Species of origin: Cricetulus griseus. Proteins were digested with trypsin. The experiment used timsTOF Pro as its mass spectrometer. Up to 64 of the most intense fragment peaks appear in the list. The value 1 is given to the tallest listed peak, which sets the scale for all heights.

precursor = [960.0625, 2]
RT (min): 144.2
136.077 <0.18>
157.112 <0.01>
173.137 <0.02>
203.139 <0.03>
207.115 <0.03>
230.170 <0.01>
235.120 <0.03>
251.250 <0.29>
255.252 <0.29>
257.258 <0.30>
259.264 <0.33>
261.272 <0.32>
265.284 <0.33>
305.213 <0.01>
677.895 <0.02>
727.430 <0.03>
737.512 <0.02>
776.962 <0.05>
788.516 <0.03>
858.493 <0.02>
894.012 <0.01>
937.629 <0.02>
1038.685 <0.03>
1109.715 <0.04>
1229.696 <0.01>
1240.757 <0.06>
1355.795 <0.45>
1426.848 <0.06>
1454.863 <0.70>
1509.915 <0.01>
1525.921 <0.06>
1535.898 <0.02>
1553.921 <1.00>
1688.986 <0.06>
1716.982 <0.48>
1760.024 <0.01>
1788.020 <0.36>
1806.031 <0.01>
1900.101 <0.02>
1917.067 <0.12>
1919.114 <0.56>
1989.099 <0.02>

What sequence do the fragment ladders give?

Precursor (2+) at m/z 960.0625: neutral mass 1918.110 Da.

b series | from N-terminus | start H+ (1.007):
b1 737.512: +736.505 = K(+304.21) with the terminal +304.21
b3 937.629: +200.117 = possibly L/I + S, or T + V
b4 1038.685: +101.056 = T
b5 1109.715: +71.030 = A
b6 1240.757: +131.042 = M
b7 1355.795: +115.038 = D
b8 1454.863: +99.068 = V
b9 1553.921: +99.058 = V
b10 1716.982: +163.061 = Y
b11 1788.020: +71.038 = A
Gap from the last b ion to MH+ - H2O: 113.09 = L/I

These singly charged ions give only part of the sequence: (tmtpro)-K(tmtpro){200.117}TAMDVVYAL. Leu and Ile weigh the same, so both are written L.

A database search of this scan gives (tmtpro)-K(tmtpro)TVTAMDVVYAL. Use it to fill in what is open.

200.117: TV, 200.116 by calculation
The whole peptide comes to 1918.109 Da, against 1918.110 measured.

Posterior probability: 0.99
Fragment ions: 203.139 (y2) | 737.512 (b1) | 937.629 (b3) | 1038.685 (b4) | 1109.715 (b5) | 1240.757 (b6) | 1355.795 (b7) | 1454.863 (b8) | 1553.921 (b9) | 1716.982 (b10) | 1788.020 (b11) | 1535.898 (b9-H2O) | 1426.848 (a8) | 1525.921 (a9) | 1688.986 (a10) | 1760.024 (a11) | 1919.114 (parent) | 136.077 (immonium Y) | 305.213 (intact tag)